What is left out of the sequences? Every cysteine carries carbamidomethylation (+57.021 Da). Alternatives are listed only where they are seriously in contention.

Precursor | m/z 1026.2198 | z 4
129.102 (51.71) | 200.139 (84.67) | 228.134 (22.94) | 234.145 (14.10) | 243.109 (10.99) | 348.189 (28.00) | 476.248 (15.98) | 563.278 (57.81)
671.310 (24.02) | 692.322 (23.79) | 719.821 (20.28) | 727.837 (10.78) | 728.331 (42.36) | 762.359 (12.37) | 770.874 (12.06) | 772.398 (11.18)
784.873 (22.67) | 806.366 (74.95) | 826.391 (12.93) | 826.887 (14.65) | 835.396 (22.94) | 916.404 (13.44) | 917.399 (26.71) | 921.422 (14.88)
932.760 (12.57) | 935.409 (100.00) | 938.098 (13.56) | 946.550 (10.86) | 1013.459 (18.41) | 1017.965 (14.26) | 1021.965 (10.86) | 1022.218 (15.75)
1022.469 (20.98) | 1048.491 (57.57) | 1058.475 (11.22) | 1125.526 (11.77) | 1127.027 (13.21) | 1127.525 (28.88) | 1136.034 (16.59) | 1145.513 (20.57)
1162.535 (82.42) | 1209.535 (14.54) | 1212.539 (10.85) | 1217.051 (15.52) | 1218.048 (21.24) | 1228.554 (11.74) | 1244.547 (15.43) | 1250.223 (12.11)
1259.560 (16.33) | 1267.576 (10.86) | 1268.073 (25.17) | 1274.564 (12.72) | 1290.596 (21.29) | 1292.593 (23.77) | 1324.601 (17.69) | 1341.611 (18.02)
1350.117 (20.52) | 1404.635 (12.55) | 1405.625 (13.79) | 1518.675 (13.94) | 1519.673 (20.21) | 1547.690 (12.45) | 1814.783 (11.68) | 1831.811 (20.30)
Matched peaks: {"y2": 234.145, "y3": 348.189, "y4": 476.248, "y5": 563.278, "y6": 692.322, "y7": 806.366, "y8": 935.409, "y9": 1048.491, "y10": 1162.535, "y11": 1290.596, "y12": 1404.635, "y13": 1518.675, "y16": 1831.811, "y16++": 916.404, "y22++": 1217.051, "y23++": 1267.576, "b2": 228.134, "b7": 772.398, "b10": 1125.526, "b12": 1341.611, "b12++": 671.310, "b13++": 728.331, "b14++": 784.873, "b15++": 835.396, "b21++": 1136.034, "b24++": 1292.593, "b26+++": 938.098, "b33+++": 1209.535, "y1-H2O": 129.102, "y8-H2O": 917.399, "y10-NH3": 1145.513, "y16-NH3": 1814.783, "b13-NH3++": 719.821, "b15-H2O++": 826.391, "b15-NH3++": 826.887, "b21-H2O++": 1127.027, "b21-NH3++": 1127.525, "a2": 200.139, "prec-NH3++++": 1021.965, "int(NQ)": 243.109, "prec-NH3++++ M+1": 1022.218, "prec-NH3++++ M+2": 1022.469, "y23++ M+1": 1268.073, "y12 M+1": 1405.625, "y13 M+1": 1519.673}
Match: NLKNTSNHTN(deam)SENLTGNSTKNPSENNQNLENESQNSK (80%); else NLKN(deam)TSNHTNSENLTGNSTKNPSENNQNLENESQNSK (10%); else NLKNTSN(deam)HTNSENLTGNSTKNPSENNQNLENESQNSK (10%)
These differ only in where the modification sits.
Measured neutral mass: 4100.850 Da

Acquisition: Organism(s): Borreliella burgdorferi. Conditions of this sample: run type: fraction series; strain: B31-5A4; extract: total proteome, high pH reversed-phase fractionation; fraction: fraction 8.